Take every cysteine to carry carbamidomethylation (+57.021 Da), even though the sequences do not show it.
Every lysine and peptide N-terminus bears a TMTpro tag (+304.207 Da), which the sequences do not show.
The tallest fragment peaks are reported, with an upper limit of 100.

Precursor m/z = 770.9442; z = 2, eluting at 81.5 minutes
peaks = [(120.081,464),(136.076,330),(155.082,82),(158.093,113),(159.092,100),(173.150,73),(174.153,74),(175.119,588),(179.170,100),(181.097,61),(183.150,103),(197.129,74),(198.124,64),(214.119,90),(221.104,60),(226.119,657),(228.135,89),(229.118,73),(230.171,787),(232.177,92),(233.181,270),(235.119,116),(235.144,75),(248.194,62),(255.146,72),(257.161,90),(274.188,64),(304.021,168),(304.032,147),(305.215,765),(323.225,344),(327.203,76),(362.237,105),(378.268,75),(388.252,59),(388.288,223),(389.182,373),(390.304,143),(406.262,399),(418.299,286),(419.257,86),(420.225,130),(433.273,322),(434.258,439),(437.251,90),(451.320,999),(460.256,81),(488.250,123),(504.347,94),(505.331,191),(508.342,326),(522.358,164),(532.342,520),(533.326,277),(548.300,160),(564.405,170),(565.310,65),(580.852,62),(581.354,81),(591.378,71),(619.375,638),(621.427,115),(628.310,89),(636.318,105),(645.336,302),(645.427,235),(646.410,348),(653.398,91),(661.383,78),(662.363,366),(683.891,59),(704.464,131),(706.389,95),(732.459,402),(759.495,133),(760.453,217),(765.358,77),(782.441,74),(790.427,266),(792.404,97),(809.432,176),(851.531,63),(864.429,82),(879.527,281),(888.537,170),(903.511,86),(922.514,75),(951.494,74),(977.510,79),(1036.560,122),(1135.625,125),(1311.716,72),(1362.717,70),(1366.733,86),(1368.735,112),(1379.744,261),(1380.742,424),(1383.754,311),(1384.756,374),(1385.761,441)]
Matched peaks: immonium F at 120.081 | immonium Y at 136.076 | y1-NH3 at 158.093 | y1 at 175.119 | y2-NH3 at 257.161 | y2 at 274.188 | cleaved tag at 305.215 | VNL internal at 327.203 | a1 at 378.268 | PQY internal at 389.182 | b1 at 406.262 | y3-NH3 at 420.225 | y3 at 437.251 | PQYV internal at 488.250 | b2 at 505.331 | y4 at 565.310 | a3 at 591.378 | b3 at 619.375 | y5-NH3 at 645.336 | y5 at 662.363 | a4 at 704.464 | b4 at 732.459 | y6-NH3 at 792.404 | y6 at 809.432 | a5 at 851.531 | b5 at 879.527 | y7 at 922.514 | y8 at 1036.560 | y9 at 1135.625
Candidate: TVNLFPQYVR (confidence 99%)
Intensity explained: 34%; Source protein: Secernin 3 (Scrn3, A0A0G2K189); Taxon: Rattus norvegicus

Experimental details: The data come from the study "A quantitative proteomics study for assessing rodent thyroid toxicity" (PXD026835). Species: Rattus norvegicus. Experimental condition: strain: Wistar (RjHan:WI), male; material: liver; fraction: 1. For digestion, trypsin was used. MS/MS on Q Exactive HF, fragmentation by HCD.